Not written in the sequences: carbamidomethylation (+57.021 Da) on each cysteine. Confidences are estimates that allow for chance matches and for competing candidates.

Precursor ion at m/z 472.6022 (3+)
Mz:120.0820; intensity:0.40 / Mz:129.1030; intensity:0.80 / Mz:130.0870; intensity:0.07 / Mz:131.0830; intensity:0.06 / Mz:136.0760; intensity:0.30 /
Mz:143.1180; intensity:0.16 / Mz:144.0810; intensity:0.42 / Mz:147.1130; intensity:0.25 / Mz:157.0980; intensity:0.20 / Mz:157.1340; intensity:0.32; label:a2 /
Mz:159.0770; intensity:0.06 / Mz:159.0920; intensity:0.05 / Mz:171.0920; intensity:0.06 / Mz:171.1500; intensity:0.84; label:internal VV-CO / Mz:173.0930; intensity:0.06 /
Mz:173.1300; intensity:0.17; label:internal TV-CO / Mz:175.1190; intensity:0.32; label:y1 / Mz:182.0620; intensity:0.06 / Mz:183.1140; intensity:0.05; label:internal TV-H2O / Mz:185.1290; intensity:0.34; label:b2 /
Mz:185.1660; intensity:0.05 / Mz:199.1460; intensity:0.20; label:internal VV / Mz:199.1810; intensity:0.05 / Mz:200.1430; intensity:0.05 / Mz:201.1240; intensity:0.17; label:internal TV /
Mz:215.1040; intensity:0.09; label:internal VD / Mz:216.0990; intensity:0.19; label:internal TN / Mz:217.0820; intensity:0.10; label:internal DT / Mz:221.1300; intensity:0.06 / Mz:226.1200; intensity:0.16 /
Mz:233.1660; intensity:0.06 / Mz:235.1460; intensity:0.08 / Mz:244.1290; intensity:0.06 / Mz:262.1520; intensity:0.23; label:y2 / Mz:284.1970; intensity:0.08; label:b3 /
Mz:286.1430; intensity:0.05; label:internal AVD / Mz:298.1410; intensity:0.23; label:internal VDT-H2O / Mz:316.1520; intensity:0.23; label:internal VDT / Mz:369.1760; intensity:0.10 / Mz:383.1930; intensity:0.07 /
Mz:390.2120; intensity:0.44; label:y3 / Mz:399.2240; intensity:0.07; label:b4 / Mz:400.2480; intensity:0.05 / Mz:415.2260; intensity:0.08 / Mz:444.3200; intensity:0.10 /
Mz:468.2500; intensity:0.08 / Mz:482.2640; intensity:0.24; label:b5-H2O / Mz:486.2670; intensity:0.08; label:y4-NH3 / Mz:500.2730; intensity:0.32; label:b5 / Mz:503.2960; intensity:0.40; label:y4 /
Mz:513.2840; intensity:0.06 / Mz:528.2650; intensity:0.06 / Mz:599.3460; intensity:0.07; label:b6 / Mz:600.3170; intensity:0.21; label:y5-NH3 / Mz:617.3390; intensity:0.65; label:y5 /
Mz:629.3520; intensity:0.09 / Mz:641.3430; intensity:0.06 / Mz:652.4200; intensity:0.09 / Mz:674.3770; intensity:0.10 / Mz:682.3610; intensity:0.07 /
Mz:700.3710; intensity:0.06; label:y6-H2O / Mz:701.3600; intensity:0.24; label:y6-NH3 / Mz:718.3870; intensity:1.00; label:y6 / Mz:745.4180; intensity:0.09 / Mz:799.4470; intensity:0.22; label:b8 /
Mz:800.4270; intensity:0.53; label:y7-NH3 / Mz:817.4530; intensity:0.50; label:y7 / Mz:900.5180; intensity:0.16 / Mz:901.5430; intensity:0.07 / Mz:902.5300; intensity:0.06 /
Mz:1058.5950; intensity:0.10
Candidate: LAVDTVVTNLQSR (confident, 99%)
Modifications: none
Error: +4.8 ppm
Matched intensity: 63%
Bond coverage: 11 of 12

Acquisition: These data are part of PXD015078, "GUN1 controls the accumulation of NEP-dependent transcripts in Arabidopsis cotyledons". Origin (species): Arabidopsis thaliana. The sample: strain: Col-0; genotype: wild type; material: seedlings (cotyledons); treatment: none (no lincomycin); time: 6 days after sowing; extract: soluble protein fraction. Enzymatic digestion was performed using trypsin. The peptides were measured on Q Exactive.